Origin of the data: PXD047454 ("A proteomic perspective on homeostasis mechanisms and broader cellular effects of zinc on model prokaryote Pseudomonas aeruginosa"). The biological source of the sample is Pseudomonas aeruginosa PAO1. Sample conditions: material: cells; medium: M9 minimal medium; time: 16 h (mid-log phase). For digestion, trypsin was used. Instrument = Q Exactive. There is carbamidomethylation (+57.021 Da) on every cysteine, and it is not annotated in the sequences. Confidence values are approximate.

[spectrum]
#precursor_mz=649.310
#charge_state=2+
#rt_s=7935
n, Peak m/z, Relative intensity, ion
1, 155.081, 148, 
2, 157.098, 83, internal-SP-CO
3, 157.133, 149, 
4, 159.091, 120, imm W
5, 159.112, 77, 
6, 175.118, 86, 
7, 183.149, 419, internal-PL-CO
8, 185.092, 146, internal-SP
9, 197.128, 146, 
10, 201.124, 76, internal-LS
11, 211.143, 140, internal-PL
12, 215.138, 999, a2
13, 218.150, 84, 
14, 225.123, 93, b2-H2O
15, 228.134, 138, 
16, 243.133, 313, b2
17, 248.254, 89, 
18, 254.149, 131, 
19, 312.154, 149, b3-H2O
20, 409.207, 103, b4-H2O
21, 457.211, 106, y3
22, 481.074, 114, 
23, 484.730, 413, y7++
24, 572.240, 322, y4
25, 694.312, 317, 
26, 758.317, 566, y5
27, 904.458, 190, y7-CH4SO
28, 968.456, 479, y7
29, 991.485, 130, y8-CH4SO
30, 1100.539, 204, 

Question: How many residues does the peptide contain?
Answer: Residue count: 10.

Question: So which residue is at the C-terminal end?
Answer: K, lysine.

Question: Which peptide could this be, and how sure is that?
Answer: ELSPLWDM[Oxidation]YK [99%]

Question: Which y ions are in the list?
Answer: y3, y4, y5 and y7.